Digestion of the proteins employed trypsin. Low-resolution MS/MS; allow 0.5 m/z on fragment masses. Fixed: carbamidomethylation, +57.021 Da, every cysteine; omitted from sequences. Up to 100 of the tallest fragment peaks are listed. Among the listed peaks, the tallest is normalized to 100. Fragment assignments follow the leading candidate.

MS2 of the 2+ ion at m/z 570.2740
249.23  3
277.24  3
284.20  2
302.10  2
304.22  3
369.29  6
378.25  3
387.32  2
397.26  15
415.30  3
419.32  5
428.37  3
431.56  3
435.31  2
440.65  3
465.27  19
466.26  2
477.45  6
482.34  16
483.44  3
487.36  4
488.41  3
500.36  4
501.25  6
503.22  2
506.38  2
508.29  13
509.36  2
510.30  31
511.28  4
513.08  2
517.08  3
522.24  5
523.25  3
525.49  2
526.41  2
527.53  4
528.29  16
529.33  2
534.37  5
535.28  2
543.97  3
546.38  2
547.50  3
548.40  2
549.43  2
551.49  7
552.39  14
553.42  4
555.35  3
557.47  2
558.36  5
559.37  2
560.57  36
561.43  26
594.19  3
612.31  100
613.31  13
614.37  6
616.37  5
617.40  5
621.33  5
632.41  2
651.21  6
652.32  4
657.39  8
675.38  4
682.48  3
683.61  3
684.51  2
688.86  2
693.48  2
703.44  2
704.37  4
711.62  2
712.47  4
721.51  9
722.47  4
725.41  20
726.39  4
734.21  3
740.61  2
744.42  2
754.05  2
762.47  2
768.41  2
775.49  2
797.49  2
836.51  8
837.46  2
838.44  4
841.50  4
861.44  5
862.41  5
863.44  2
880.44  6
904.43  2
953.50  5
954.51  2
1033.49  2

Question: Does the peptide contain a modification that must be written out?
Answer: Nope.

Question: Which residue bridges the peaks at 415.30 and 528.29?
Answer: The match is leucine or isoleucine (L/I): gap 112.99, residue mass 113.08.

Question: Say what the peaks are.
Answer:
612.31: y5
510.30: b5-H2O
725.41: y6
465.27: y4
528.29: b5
397.26: b4-H2O
613.31: y5 iso1
657.39: b6-H2O
953.50: y8
511.28: b5-H2O iso1
726.39: y6 iso1
675.38: b6
838.44: y7
378.25: y3
415.30: b4
904.43: b8-H2O
302.10: b3
954.51: y8 iso1
466.26: y4 iso1
284.20: b3-H2O
744.42: b7-H2O
762.47: b7
529.33: b5 iso1

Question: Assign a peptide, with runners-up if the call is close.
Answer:
1. EGDLIFSCAK 99%

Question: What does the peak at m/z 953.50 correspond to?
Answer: That's y8 at m/z 953.50, in other words the last 8 residues (DLIFSCAK), charge 1+.

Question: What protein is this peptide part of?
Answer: Serine-threonine kinase receptor-associated protein (CGI_10025943, K1QY58), residues 21 to 30 (other genes whose proteins hold it: 1).

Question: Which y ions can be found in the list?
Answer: y3, y4, y5, y6, y7 and y8.